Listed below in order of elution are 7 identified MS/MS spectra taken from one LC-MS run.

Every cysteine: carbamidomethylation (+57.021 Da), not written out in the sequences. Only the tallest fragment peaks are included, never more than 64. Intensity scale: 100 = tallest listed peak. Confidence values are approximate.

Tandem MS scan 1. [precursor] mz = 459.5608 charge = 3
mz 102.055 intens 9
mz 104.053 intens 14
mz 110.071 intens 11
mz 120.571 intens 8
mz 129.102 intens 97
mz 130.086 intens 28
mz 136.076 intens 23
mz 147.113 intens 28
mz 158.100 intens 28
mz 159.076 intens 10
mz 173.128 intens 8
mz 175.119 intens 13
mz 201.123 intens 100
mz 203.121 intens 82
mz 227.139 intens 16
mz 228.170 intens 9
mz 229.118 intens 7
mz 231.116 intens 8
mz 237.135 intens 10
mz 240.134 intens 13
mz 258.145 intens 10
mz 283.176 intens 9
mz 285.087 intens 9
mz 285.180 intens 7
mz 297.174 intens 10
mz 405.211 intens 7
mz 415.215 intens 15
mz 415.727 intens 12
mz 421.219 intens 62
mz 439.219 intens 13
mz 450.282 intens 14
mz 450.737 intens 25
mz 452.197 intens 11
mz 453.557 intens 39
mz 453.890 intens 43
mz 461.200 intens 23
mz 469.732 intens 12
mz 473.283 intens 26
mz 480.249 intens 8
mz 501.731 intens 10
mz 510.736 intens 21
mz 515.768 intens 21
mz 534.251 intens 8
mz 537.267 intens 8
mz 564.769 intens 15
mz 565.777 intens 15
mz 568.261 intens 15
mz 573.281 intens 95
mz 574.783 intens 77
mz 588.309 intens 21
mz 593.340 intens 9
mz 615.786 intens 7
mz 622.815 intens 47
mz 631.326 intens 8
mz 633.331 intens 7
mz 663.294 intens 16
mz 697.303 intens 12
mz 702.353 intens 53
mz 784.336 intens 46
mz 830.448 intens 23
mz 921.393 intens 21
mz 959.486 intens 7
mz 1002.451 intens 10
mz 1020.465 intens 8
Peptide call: DLKVHSEEYEK
ID confidence: secure
Mods: none | Protein: Mitotic chromosome and X-chromosome-associated protein mix-1 (mix-1, Q09591) | Measured neutral mass: 1375.661 Da
Peak assignments:
mz 102.055 intens 9 E immonium
mz 104.053 intens 14 ?
mz 110.071 intens 11 H immonium
mz 120.571 intens 8 ?
mz 129.102 intens 97 y1-H2O
mz 130.086 intens 28 y1-NH3
mz 136.076 intens 23 Y immonium
mz 147.113 intens 28 y1
mz 158.100 intens 28 ?
mz 159.076 intens 10 ?
mz 173.128 intens 8 ?
mz 175.119 intens 13 ?
mz 201.123 intens 100 a2
mz 203.121 intens 82 ?
mz 227.139 intens 16 ?
mz 228.170 intens 9 internal KV
mz 229.118 intens 7 b2
mz 231.116 intens 8 ?
mz 237.135 intens 10 internal VH
mz 240.134 intens 13 ?
mz 258.145 intens 10 y2-H2O
mz 283.176 intens 9 ?
mz 285.087 intens 9 ?
mz 285.180 intens 7 ?
mz 297.174 intens 10 b5++
mz 405.211 intens 7 b7++
mz 415.215 intens 15 ?
mz 415.727 intens 12 ?
mz 421.219 intens 62 y10+++
mz 439.219 intens 13 y3
mz 450.282 intens 14 ?
mz 450.737 intens 25 ?
mz 452.197 intens 11 y7-H2O++
mz 453.557 intens 39 precursor-H2O+++
mz 453.890 intens 43 precursor-NH3+++
mz 461.200 intens 23 y7++
mz 469.732 intens 12 b8++
mz 473.283 intens 26 ?
mz 480.249 intens 8 ?
mz 501.731 intens 10 y8-H2O++
mz 510.736 intens 21 y8++
mz 515.768 intens 21 ?
mz 534.251 intens 8 ?
mz 537.267 intens 8 ?
mz 564.769 intens 15 ?
mz 565.777 intens 15 y9-H2O++
mz 568.261 intens 15 y4
mz 573.281 intens 95 ?
mz 574.783 intens 77 y9++
mz 588.309 intens 21 ?
mz 593.340 intens 9 b5
mz 615.786 intens 7 b10++
mz 622.815 intens 47 y10-NH3++
mz 631.326 intens 8 y10++
mz 633.331 intens 7 ?
mz 663.294 intens 16 ?
mz 697.303 intens 12 y5
mz 702.353 intens 53 ?
mz 784.336 intens 46 y6
mz 830.448 intens 23 ?
mz 921.393 intens 21 y7
mz 959.486 intens 7 ?
mz 1002.451 intens 10 y8-H2O
mz 1020.465 intens 8 y8
Looks chimeric with: MVDAEKNDANIR/3 at m/z 459.23, with y1 (175.119), b2 (231.116), y4 (473.283), y5 (588.309), y6 (702.353), y7 (830.448), y8 (959.486)

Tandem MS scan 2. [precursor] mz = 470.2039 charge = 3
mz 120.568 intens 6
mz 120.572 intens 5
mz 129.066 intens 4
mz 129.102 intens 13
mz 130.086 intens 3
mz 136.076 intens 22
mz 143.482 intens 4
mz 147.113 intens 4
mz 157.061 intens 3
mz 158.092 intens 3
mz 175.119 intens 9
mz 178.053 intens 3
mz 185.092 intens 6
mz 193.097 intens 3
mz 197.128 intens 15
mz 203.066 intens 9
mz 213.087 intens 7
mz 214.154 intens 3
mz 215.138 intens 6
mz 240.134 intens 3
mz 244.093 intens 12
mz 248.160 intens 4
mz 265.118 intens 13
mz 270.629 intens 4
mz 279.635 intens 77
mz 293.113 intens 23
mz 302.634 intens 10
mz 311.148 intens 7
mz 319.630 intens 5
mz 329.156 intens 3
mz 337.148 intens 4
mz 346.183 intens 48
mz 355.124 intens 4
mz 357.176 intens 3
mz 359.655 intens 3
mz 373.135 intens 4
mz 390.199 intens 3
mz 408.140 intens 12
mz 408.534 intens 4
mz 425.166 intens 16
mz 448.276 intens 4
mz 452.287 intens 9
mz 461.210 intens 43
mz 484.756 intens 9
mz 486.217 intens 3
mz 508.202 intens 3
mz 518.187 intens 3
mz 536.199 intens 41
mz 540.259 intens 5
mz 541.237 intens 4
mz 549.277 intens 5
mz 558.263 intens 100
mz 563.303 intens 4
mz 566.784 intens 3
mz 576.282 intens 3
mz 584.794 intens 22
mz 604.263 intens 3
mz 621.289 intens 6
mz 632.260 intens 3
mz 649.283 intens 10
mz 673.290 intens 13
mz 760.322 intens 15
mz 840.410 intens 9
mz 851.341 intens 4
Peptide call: YEDQISDPDGNR
ID confidence: secure
Mods: none | Protein: Chromosome condensation protein dpy-27 (dpy-27, P48996) | Measured neutral mass: 1407.590 Da
Peak assignments:
mz 120.568 intens 6 ?
mz 120.572 intens 5 ?
mz 129.066 intens 4 ?
mz 129.102 intens 13 ?
mz 130.086 intens 3 ?
mz 136.076 intens 22 Y immonium
mz 143.482 intens 4 ?
mz 147.113 intens 4 ?
mz 157.061 intens 3 ?
mz 158.092 intens 3 y1-NH3
mz 175.119 intens 9 y1
mz 178.053 intens 3 ?
mz 185.092 intens 6 internal DP-CO
mz 193.097 intens 3 ?
mz 197.128 intens 15 ?
mz 203.066 intens 9 internal SD
mz 213.087 intens 7 internal DP
mz 214.154 intens 3 ?
mz 215.138 intens 6 ?
mz 240.134 intens 3 ?
mz 244.093 intens 12 internal DQ
mz 248.160 intens 4 ?
mz 265.118 intens 13 a2
mz 270.629 intens 4 y5-H2O++
mz 279.635 intens 77 y5++
mz 293.113 intens 23 b2
mz 302.634 intens 10 ?
mz 311.148 intens 7 ?
mz 319.630 intens 5 ?
mz 329.156 intens 3 y3-NH3
mz 337.148 intens 4 y6++
mz 346.183 intens 48 y3
mz 355.124 intens 4 internal EDQ-H2O
mz 357.176 intens 3 internal DQI
mz 359.655 intens 3 ?
mz 373.135 intens 4 internal EDQ
mz 390.199 intens 3 ?
mz 408.140 intens 12 b3
mz 408.534 intens 4 ?
mz 425.166 intens 16 ?
mz 448.276 intens 4 ?
mz 452.287 intens 9 ?
mz 461.210 intens 43 y4
mz 484.756 intens 9 ?
mz 486.217 intens 3 internal EDQI
mz 508.202 intens 3 a4
mz 518.187 intens 3 b4-H2O
mz 536.199 intens 41 b4
mz 540.259 intens 5 ?
mz 541.237 intens 4 y5-NH3
mz 549.277 intens 5 ?
mz 558.263 intens 100 y5
mz 563.303 intens 4 ?
mz 566.784 intens 3 ?
mz 576.282 intens 3 ?
mz 584.794 intens 22 ?
mz 604.263 intens 3 ?
mz 621.289 intens 6 a5
mz 632.260 intens 3 b5-NH3
mz 649.283 intens 10 b5
mz 673.290 intens 13 y6
mz 760.322 intens 15 y7
mz 840.410 intens 9 ?
mz 851.341 intens 4 b7

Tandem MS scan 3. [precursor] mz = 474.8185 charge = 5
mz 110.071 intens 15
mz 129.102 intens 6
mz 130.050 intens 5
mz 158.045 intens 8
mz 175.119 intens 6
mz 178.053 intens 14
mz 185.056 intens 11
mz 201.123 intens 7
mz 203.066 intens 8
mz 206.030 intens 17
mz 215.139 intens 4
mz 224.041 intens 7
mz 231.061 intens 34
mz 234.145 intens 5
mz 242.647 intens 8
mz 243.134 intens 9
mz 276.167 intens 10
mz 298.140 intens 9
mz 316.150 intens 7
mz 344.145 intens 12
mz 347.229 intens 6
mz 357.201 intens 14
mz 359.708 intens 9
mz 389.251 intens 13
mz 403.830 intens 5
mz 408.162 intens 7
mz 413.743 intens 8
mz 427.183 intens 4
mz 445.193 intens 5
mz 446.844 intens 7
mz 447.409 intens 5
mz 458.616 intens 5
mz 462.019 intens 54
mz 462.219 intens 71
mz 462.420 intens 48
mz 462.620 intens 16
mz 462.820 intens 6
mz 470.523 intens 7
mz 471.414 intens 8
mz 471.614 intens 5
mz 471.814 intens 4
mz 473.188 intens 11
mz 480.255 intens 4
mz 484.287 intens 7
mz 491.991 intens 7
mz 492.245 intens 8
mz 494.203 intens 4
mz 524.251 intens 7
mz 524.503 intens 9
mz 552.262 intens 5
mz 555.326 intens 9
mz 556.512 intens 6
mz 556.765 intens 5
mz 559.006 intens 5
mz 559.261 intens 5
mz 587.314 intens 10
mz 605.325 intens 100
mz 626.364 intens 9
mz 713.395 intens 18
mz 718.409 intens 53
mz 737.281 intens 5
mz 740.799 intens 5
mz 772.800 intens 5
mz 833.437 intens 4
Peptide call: M(+15.99)EESRDDQHEEAALSAAHLSK
ID confidence: probable
Mods: oxidation on M1 | Protein: Mitotic chromosome and X-chromosome-associated protein mix-1 (mix-1, Q09591) | Measured neutral mass: 2369.056 Da
Peak assignments:
mz 110.071 intens 15 H immonium
mz 129.102 intens 6 y1-H2O
mz 130.050 intens 5 ?
mz 158.045 intens 8 ?
mz 175.119 intens 6 ?
mz 178.053 intens 14 ?
mz 185.056 intens 11 ?
mz 201.123 intens 7 ?
mz 203.066 intens 8 ?
mz 206.030 intens 17 ?
mz 215.139 intens 4 ?
mz 224.041 intens 7 ?
mz 231.061 intens 34 ?
mz 234.145 intens 5 y2
mz 242.647 intens 8 y4++
mz 243.134 intens 9 ?
mz 276.167 intens 10 y8+++
mz 298.140 intens 9 ?
mz 316.150 intens 7 ?
mz 344.145 intens 12 ?
mz 347.229 intens 6 y3
mz 357.201 intens 14 y7++
mz 359.708 intens 9 ?
mz 389.251 intens 13 ?
mz 403.830 intens 5 ?
mz 408.162 intens 7 ?
mz 413.743 intens 8 y8++
mz 427.183 intens 4 ?
mz 445.193 intens 5 ?
mz 446.844 intens 7 ?
mz 447.409 intens 5 ?
mz 458.616 intens 5 ?
mz 462.019 intens 54 precursor-CH4SO^5
mz 462.219 intens 71 precursor-CH4SO^5 isotope
mz 462.420 intens 48 precursor-CH4SO^5 2nd isotope
mz 462.620 intens 16 precursor-CH4SO^5 3rd isotope
mz 462.820 intens 6 ?
mz 470.523 intens 7 ?
mz 471.414 intens 8 precursor-NH3^5
mz 471.614 intens 5 precursor-NH3^5 isotope
mz 471.814 intens 4 precursor-NH3^5 2nd isotope
mz 473.188 intens 11 ?
mz 480.255 intens 4 ?
mz 484.287 intens 7 y4
mz 491.991 intens 7 ?
mz 492.245 intens 8 ?
mz 494.203 intens 4 ?
mz 524.251 intens 7 ?
mz 524.503 intens 9 ?
mz 552.262 intens 5 ?
mz 555.326 intens 9 y5
mz 556.512 intens 6 ?
mz 556.765 intens 5 ?
mz 559.006 intens 5 ?
mz 559.261 intens 5 ?
mz 587.314 intens 10 ?
mz 605.325 intens 100 ?
mz 626.364 intens 9 y6
mz 713.395 intens 18 y7
mz 718.409 intens 53 ?
mz 737.281 intens 5 b12++
mz 740.799 intens 5 ?
mz 772.800 intens 5 b13++
mz 833.437 intens 4 ?

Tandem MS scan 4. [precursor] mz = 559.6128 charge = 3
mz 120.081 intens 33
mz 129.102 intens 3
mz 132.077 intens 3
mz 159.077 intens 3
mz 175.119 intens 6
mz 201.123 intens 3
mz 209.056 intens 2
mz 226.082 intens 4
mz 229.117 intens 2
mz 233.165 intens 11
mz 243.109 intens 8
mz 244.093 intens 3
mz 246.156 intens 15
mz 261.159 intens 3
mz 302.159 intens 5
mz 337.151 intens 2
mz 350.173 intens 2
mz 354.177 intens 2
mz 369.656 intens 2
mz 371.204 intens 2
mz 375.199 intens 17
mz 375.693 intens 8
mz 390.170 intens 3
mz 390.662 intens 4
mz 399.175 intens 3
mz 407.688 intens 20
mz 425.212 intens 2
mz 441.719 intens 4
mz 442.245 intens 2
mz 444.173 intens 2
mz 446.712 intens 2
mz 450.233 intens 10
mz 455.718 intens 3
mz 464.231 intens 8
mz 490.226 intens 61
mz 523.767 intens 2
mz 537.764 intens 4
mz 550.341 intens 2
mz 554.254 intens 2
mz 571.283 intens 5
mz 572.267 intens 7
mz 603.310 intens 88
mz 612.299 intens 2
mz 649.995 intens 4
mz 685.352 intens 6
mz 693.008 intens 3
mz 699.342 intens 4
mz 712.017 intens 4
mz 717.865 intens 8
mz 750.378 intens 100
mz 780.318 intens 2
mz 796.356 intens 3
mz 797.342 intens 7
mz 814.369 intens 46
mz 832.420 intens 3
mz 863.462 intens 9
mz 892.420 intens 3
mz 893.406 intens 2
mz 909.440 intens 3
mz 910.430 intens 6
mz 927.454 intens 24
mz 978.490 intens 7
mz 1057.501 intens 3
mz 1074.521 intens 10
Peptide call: NQKAEQDLFIDEAR
ID confidence: secure
Mods: none | Protein: Condensin complex subunit dpy-26 (dpy-26, G5EGE9) | Measured neutral mass: 1675.817 Da
Peak assignments:
mz 120.081 intens 33 F immonium
mz 129.102 intens 3 ?
mz 132.077 intens 3 ?
mz 159.077 intens 3 ?
mz 175.119 intens 6 y1
mz 201.123 intens 3 internal DL-CO
mz 209.056 intens 2 ?
mz 226.082 intens 4 b2-NH3
mz 229.117 intens 2 internal DL
mz 233.165 intens 11 internal LF-CO
mz 243.109 intens 8 b2
mz 244.093 intens 3 internal QD
mz 246.156 intens 15 y2
mz 261.159 intens 3 internal LF
mz 302.159 intens 5 y5++
mz 337.151 intens 2 ?
mz 350.173 intens 2 b6++
mz 354.177 intens 2 b3-NH3
mz 369.656 intens 2 ?
mz 371.204 intens 2 b3
mz 375.199 intens 17 y3
mz 375.693 intens 8 y6++
mz 390.170 intens 3 ?
mz 390.662 intens 4 ?
mz 399.175 intens 3 b7-NH3++
mz 407.688 intens 20 b7++
mz 425.212 intens 2 b4-NH3
mz 441.719 intens 4 ?
mz 442.245 intens 2 b4
mz 444.173 intens 2 internal AEQD
mz 446.712 intens 2 ?
mz 450.233 intens 10 ?
mz 455.718 intens 3 b8-NH3++
mz 464.231 intens 8 b8++
mz 490.226 intens 61 y4
mz 523.767 intens 2 ?
mz 537.764 intens 4 b9++
mz 550.341 intens 2 ?
mz 554.254 intens 2 b5-NH3
mz 571.283 intens 5 b5
mz 572.267 intens 7 ?
mz 603.310 intens 88 y5
mz 612.299 intens 2 ?
mz 649.995 intens 4 ?
mz 685.352 intens 6 ?
mz 693.008 intens 3 ?
mz 699.342 intens 4 b6
mz 712.017 intens 4 ?
mz 717.865 intens 8 y12++
mz 750.378 intens 100 y6
mz 780.318 intens 2 ?
mz 796.356 intens 3 b7-H2O
mz 797.342 intens 7 b7-NH3
mz 814.369 intens 46 b7
mz 832.420 intens 3 ?
mz 863.462 intens 9 y7
mz 892.420 intens 3 ?
mz 893.406 intens 2 ?
mz 909.440 intens 3 b8-H2O
mz 910.430 intens 6 b8-NH3
mz 927.454 intens 24 b8
mz 978.490 intens 7 y8
mz 1057.501 intens 3 b9-NH3
mz 1074.521 intens 10 b9

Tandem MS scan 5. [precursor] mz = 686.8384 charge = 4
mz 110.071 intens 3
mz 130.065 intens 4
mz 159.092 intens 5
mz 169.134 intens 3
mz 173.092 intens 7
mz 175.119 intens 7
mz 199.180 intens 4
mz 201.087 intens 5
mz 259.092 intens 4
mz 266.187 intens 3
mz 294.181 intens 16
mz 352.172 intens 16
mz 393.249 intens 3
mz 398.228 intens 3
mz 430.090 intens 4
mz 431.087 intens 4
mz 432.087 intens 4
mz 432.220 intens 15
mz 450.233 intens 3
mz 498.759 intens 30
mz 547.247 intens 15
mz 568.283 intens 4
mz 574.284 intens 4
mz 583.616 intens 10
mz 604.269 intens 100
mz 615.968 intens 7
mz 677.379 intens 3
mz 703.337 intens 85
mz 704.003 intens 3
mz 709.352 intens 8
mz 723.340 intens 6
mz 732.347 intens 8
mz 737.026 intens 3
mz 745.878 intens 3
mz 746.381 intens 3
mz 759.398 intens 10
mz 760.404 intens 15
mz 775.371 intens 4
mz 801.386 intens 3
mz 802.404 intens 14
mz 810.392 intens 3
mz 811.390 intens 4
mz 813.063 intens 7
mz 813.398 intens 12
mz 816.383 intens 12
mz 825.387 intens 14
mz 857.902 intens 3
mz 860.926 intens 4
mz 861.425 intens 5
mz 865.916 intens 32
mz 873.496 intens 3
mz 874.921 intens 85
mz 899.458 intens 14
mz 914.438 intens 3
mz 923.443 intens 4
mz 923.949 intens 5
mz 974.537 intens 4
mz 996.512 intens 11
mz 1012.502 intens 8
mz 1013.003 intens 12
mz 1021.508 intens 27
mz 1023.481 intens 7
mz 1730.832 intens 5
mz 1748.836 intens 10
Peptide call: EEIQNIGKNDNAHWVPPVVGDQER
ID confidence: probable
Mods: none | Protein: Condensin complex subunit dpy-26 (dpy-26, G5EGE9) | Measured neutral mass: 2743.324 Da
Peak assignments:
mz 110.071 intens 3 H immonium
mz 130.065 intens 4 ?
mz 159.092 intens 5 W immonium
mz 169.134 intens 3 ?
mz 173.092 intens 7 ?
mz 175.119 intens 7 y1
mz 199.180 intens 4 ?
mz 201.087 intens 5 ?
mz 259.092 intens 4 b2
mz 266.187 intens 3 ?
mz 294.181 intens 16 internal VPP
mz 352.172 intens 16 y6++
mz 393.249 intens 3 internal VPPV
mz 398.228 intens 3 ?
mz 430.090 intens 4 ?
mz 431.087 intens 4 ?
mz 432.087 intens 4 ?
mz 432.220 intens 15 y3
mz 450.233 intens 3 y8++
mz 498.759 intens 30 y9++
mz 547.247 intens 15 y4
mz 568.283 intens 4 ?
mz 574.284 intens 4 ?
mz 583.616 intens 10 b15+++
mz 604.269 intens 100 y5
mz 615.968 intens 7 b16+++
mz 677.379 intens 3 ?
mz 703.337 intens 85 y6
mz 704.003 intens 3 ?
mz 709.352 intens 8 b6-H2O
mz 723.340 intens 6 b13-H2O++
mz 732.347 intens 8 b13++
mz 737.026 intens 3 ?
mz 745.878 intens 3 ?
mz 746.381 intens 3 ?
mz 759.398 intens 10 ?
mz 760.404 intens 15 ?
mz 775.371 intens 4 ?
mz 801.386 intens 3 ?
mz 802.404 intens 14 y7
mz 810.392 intens 3 ?
mz 811.390 intens 4 ?
mz 813.063 intens 7 ?
mz 813.398 intens 12 ?
mz 816.383 intens 12 b14-H2O++
mz 825.387 intens 14 b14++
mz 857.902 intens 3 ?
mz 860.926 intens 4 ?
mz 861.425 intens 5 ?
mz 865.916 intens 32 b15-H2O++
mz 873.496 intens 3 ?
mz 874.921 intens 85 b15++
mz 899.458 intens 14 y8
mz 914.438 intens 3 b16-H2O++
mz 923.443 intens 4 b16++
mz 923.949 intens 5 b16++ isotope
mz 974.537 intens 4 ?
mz 996.512 intens 11 y9
mz 1012.502 intens 8 b18-H2O++
mz 1013.003 intens 12 b18-NH3++
mz 1021.508 intens 27 b18++
mz 1023.481 intens 7 ?
mz 1730.832 intens 5 b15-H2O
mz 1748.836 intens 10 b15

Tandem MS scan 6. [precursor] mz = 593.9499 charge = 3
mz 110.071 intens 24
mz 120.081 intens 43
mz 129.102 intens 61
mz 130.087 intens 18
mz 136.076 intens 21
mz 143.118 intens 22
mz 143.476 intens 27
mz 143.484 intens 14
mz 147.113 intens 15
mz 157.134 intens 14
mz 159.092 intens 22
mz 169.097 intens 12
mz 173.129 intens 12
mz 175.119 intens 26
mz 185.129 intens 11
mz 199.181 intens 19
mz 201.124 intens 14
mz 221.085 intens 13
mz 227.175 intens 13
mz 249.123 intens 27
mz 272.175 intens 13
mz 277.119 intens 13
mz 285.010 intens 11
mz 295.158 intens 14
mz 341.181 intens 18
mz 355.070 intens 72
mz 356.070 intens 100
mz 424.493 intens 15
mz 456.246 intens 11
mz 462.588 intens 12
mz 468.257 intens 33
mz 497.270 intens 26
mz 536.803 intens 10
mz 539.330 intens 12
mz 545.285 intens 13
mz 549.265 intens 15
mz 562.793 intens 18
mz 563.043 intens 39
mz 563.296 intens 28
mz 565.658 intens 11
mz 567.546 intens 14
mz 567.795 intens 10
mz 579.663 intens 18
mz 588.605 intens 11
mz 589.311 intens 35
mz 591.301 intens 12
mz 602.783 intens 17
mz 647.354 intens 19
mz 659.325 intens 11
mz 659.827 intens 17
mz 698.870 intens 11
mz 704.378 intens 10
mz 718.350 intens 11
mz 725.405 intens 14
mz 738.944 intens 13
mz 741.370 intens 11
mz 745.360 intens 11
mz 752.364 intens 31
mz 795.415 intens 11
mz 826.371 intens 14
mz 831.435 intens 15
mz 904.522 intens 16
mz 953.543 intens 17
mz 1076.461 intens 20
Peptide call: KFEWLSDEEAHFNK
ID confidence: probable
Mods: none | Protein: Mitotic chromosome and X-chromosome-associated protein mix-1 (mix-1, Q09591) | Measured neutral mass: 1778.828 Da
Peak assignments:
mz 110.071 intens 24 H immonium
mz 120.081 intens 43 F immonium
mz 129.102 intens 61 y1-H2O
mz 130.087 intens 18 y1-NH3
mz 136.076 intens 21 ?
mz 143.118 intens 22 ?
mz 143.476 intens 27 ?
mz 143.484 intens 14 ?
mz 147.113 intens 15 y1
mz 157.134 intens 14 ?
mz 159.092 intens 22 W immonium
mz 169.097 intens 12 ?
mz 173.129 intens 12 ?
mz 175.119 intens 26 ?
mz 185.129 intens 11 ?
mz 199.181 intens 19 ?
mz 201.124 intens 14 ?
mz 221.085 intens 13 ?
mz 227.175 intens 13 ?
mz 249.123 intens 27 ?
mz 272.175 intens 13 ?
mz 277.119 intens 13 ?
mz 285.010 intens 11 ?
mz 295.158 intens 14 ?
mz 341.181 intens 18 ?
mz 355.070 intens 72 ?
mz 356.070 intens 100 ?
mz 424.493 intens 15 ?
mz 456.246 intens 11 ?
mz 462.588 intens 12 ?
mz 468.257 intens 33 ?
mz 497.270 intens 26 ?
mz 536.803 intens 10 ?
mz 539.330 intens 12 ?
mz 545.285 intens 13 y4
mz 549.265 intens 15 ?
mz 562.793 intens 18 ?
mz 563.043 intens 39 ?
mz 563.296 intens 28 a4
mz 565.658 intens 11 ?
mz 567.546 intens 14 ?
mz 567.795 intens 10 ?
mz 579.663 intens 18 ?
mz 588.605 intens 11 ?
mz 589.311 intens 35 ?
mz 591.301 intens 12 b4
mz 602.783 intens 17 ?
mz 647.354 intens 19 ?
mz 659.325 intens 11 ?
mz 659.827 intens 17 ?
mz 698.870 intens 11 ?
mz 704.378 intens 10 b5
mz 718.350 intens 11 ?
mz 725.405 intens 14 ?
mz 738.944 intens 13 ?
mz 741.370 intens 11 ?
mz 745.360 intens 11 y6
mz 752.364 intens 31 ?
mz 795.415 intens 11 ?
mz 826.371 intens 14 y13++
mz 831.435 intens 15 ?
mz 904.522 intens 16 ?
mz 953.543 intens 17 ?
mz 1076.461 intens 20 y9

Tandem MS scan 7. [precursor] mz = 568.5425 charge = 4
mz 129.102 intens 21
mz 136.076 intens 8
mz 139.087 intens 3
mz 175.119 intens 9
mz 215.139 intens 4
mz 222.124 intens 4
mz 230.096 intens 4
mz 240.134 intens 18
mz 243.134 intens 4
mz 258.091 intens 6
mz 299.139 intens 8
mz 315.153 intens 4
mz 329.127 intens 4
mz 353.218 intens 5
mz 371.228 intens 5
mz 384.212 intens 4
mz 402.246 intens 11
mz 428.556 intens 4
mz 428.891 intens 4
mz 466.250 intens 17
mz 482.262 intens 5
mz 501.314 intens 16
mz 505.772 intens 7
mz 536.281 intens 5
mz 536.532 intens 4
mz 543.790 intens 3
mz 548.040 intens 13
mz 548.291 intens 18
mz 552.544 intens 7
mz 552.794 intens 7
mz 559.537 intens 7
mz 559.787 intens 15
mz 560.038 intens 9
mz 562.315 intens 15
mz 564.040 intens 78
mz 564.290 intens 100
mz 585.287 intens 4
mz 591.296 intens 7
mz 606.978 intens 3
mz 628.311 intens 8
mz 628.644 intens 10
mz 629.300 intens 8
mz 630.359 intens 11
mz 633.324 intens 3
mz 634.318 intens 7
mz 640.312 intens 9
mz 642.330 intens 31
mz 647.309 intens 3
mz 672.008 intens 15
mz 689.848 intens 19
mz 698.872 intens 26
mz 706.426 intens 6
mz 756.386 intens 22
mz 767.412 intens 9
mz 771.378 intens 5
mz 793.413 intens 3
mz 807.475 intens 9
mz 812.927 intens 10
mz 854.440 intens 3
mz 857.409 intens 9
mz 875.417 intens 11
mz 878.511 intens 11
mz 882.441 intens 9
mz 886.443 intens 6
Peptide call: EKIEM(+15.99)LDLCLKDHEVNIR
ID confidence: secure
Mods: oxidation on M5 | Protein: Condensin complex subunit capg-1 (capg-1, G5EFJ4) | Measured neutral mass: 2270.141 Da
Peak assignments:
mz 129.102 intens 21 ?
mz 136.076 intens 8 ?
mz 139.087 intens 3 ?
mz 175.119 intens 9 y1
mz 215.139 intens 4 internal IE-CO
mz 222.124 intens 4 ?
mz 230.096 intens 4 ?
mz 240.134 intens 18 b2-H2O
mz 243.134 intens 4 internal IE
mz 258.091 intens 6 ?
mz 299.139 intens 8 ?
mz 315.153 intens 4 b5-H2O++
mz 329.127 intens 4 ?
mz 353.218 intens 5 b3-H2O
mz 371.228 intens 5 b3
mz 384.212 intens 4 y6++
mz 402.246 intens 11 y3
mz 428.556 intens 4 y10+++
mz 428.891 intens 4 y10+++ isotope
mz 466.250 intens 17 y11+++
mz 482.262 intens 5 b4-H2O
mz 501.314 intens 16 y4
mz 505.772 intens 7 y8++
mz 536.281 intens 5 y17++++
mz 536.532 intens 4 y17++++ isotope
mz 543.790 intens 3 ?
mz 548.040 intens 13 ?
mz 548.291 intens 18 ?
mz 552.544 intens 7 precursor-CH4SO++++
mz 552.794 intens 7 precursor-CH4SO++++ isotope
mz 559.537 intens 7 ?
mz 559.787 intens 15 ?
mz 560.038 intens 9 ?
mz 562.315 intens 15 y9++
mz 564.040 intens 78 precursor-H2O++++
mz 564.290 intens 100 precursor-NH3++++
mz 585.287 intens 4 ?
mz 591.296 intens 7 y14+++
mz 606.978 intens 3 ?
mz 628.311 intens 8 ?
mz 628.644 intens 10 ?
mz 629.300 intens 8 b5-H2O
mz 630.359 intens 11 y5
mz 633.324 intens 3 y10-H2O++
mz 634.318 intens 7 y15+++
mz 640.312 intens 9 ?
mz 642.330 intens 31 y10++
mz 647.309 intens 3 b5
mz 672.008 intens 15 y16+++
mz 689.848 intens 19 ?
mz 698.872 intens 26 y11++
mz 706.426 intens 6 ?
mz 756.386 intens 22 y12++
mz 767.412 intens 9 y6
mz 771.378 intens 5 ?
mz 793.413 intens 3 ?
mz 807.475 intens 9 ?
mz 812.927 intens 10 y13++
mz 854.440 intens 3 y14-CH4SO++
mz 857.409 intens 9 b7-H2O
mz 875.417 intens 11 b7
mz 878.511 intens 11 ?
mz 882.441 intens 9 y7
mz 886.443 intens 6 y14++

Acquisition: The sample material stems from Caenorhabditis elegans. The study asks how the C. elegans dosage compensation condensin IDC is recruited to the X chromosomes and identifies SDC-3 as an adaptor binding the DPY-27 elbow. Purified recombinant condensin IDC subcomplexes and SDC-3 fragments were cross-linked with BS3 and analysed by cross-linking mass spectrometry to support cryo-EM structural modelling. Conditions of this sample: treatment: BS3 cross-linking; dose: 0.5 mM BS3; extract: in-gel trypsin digest of cross-linked bands. The protein sample was treated with trypsin for digestion. The data come from Orbitrap Ascend.